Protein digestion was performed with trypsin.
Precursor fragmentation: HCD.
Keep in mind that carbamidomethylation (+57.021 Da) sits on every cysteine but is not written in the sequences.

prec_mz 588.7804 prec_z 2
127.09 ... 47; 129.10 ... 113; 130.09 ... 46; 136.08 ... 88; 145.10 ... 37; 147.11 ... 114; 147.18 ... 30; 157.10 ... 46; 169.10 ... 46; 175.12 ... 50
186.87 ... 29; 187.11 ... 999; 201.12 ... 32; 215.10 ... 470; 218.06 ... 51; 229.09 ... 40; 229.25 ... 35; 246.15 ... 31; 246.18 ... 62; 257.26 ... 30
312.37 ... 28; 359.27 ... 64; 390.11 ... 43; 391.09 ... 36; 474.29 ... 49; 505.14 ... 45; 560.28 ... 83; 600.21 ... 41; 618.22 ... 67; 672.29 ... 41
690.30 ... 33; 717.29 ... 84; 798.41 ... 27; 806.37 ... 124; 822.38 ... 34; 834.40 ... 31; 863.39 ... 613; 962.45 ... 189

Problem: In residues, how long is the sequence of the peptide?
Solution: 11 residues in total.

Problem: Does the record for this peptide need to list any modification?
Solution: No modifications to list.

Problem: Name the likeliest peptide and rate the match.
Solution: {"DVVGGCDDLVK": 0.99}

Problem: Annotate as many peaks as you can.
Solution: y1 at 147.11 | y2 at 246.18 | y3 at 359.27 | y4 at 474.29 | y7 at 806.37 | y8 at 863.39 | y9 at 962.45 | b2 at 215.10 | y1-H2O at 129.10 | y1-NH3 at 130.09 | a2 at 187.11 | internal-VG at 157.10 | internal-GC at 218.06 | internal-GGCD at 390.11 | internal-CDD at 391.09

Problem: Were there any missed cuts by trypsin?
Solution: No.

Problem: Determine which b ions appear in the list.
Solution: b2.

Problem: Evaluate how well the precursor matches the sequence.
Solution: The mass error is -2.5 ppm, as the calculated m/z is 588.7819.

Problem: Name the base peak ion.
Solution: That's a2 at m/z 187.11, in other words the first 2 residues (DV), charge 1+, minus CO.